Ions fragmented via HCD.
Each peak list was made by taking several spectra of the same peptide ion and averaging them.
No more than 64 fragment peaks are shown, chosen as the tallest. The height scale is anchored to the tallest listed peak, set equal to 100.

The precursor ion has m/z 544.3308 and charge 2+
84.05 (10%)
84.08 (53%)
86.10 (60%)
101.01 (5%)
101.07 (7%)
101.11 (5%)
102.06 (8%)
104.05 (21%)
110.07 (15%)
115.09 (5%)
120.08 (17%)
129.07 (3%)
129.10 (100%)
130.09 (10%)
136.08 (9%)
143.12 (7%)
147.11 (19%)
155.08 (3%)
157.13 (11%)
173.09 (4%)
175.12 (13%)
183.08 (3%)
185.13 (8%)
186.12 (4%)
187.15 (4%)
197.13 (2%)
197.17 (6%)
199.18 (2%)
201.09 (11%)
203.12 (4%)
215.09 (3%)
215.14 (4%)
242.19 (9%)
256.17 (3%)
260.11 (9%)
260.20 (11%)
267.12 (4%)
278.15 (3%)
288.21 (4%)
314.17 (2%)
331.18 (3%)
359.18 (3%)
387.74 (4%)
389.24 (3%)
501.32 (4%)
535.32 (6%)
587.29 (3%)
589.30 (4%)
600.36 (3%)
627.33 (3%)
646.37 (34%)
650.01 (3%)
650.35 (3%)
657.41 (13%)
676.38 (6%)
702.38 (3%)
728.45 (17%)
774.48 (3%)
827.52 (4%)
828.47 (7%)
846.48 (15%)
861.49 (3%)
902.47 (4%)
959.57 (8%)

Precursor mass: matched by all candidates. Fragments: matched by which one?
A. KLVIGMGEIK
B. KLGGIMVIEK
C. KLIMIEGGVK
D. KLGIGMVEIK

Best fit: D
The b and y ions that match come to 7 for A, 6 for B, 5 for C and 9 for D.

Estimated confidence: firm
Assigned peaks:
147.11  y1+
260.20  y2+
389.24  y3+
676.38  y6+
846.48  y8+
959.57  y9+
242.19  b2+
600.36  b6+
828.47  b8+
129.10  y1-H2O+
130.09  y1-NH3+
101.11  a1+
359.18  GIGM internal
84.05  immonium E-H2O
84.08  immonium K-NH3
86.10  immonium L/I
102.06  immonium E
104.05  immonium M